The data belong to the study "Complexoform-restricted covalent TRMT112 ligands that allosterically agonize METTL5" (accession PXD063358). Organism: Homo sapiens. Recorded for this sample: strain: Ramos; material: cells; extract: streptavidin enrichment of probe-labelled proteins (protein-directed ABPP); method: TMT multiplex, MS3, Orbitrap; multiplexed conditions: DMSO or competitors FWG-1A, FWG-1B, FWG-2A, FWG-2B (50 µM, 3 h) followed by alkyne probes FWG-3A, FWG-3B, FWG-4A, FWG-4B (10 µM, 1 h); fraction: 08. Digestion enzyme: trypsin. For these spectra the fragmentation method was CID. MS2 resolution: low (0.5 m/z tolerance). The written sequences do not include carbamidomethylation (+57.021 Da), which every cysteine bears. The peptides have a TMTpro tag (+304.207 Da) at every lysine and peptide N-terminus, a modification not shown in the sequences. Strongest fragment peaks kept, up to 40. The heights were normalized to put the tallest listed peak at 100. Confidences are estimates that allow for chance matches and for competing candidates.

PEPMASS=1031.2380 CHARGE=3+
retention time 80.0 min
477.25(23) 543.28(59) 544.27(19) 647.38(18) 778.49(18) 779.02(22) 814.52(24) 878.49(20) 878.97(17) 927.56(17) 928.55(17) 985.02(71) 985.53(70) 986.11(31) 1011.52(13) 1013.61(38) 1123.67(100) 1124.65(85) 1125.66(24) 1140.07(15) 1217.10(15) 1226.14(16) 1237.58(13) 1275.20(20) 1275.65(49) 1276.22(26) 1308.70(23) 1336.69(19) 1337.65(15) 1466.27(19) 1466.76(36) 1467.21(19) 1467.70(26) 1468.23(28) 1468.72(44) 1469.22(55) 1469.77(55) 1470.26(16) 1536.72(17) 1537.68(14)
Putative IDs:
1. GDVASCNTQVAEKPVLTAVPGITR, probability 0.90
Mods: only the fixed ones; Monoisotopic mass: 3090.6993 Da; Precursor mass error: -2.3 ppm; Matched intensity: 54%; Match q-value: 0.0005; Taxon: Homo sapiens; Measured neutral mass: 3090.692 Da; Residues the ladder does not order: G1-D2, V3-A4, S5-Q9, A11-E12, P14-V15, T17-A18, P20-R24
Ion assignments: 477.25 is b2 | 543.28 is y5 | 544.27 is y5 iso1 | 647.38 is b4 | 778.49 is y12(2+) | 814.52 is y8 | 878.49 is y14(2+) | 927.56 is y9 | 928.55 is y15(2+) | 985.02 is b13(2+) | 1123.67 is y11 | 1124.65 is y11 iso1 | 1140.07 is b16(2+) | 1217.10 is b18-NH3(2+) or b18-H2O(2+) | 1226.14 is b18(2+) | 1237.58 is b9 | 1275.65 is b19(2+) | 1308.70 is y22(2+) or a10 | 1336.69 is b10 | 1337.65 is b10 iso1 | 1536.72 is b12 | 1537.68 is b12 iso1